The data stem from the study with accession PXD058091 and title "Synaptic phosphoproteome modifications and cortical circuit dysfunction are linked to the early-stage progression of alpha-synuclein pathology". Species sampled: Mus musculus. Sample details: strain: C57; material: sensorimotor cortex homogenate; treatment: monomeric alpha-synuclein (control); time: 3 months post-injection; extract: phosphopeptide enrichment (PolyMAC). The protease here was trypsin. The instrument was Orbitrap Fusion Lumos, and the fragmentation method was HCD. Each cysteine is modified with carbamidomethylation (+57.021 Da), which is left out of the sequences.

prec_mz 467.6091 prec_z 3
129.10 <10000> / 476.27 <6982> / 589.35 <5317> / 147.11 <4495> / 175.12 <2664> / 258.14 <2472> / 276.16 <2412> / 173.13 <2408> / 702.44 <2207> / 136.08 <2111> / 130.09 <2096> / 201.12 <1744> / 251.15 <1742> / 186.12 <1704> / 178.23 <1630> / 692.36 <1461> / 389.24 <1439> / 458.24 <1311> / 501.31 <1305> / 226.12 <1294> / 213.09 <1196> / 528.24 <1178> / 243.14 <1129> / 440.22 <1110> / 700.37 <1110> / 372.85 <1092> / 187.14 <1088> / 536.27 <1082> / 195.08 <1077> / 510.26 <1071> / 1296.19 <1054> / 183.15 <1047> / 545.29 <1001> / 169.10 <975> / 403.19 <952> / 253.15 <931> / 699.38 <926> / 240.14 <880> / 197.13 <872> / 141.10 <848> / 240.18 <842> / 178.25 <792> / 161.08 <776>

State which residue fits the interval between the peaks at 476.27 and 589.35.
The residue matching the gap of 113.08 is leucine or isoleucine (L/I), residue mass 113.08.

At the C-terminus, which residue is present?
Residue: lysine (K).

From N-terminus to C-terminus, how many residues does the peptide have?
Residues: 12.

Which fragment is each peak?
147.11 is y1 | 276.16 is y2 | 389.24 is y3 | 476.27 is y4 | 589.35 is y5 | 702.44 is y6 | 243.14 is b2 | 699.38 is b6 | 129.10 is y1-H2O | 130.09 is y1-NH3 | 258.14 is y2-H2O | 226.12 is b2-NH3

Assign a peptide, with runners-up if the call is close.
NKLQSQLLSIEK
Probability: 0.99
Close rivals: none close

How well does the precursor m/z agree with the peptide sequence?
Theoretical m/z 467.6084; mass error +1.4 ppm.

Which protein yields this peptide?
Dynamin-1 (Dnm1, P39053), residues 298 to 309.

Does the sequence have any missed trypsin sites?
Missed cleavages: 1; C-terminal to K2.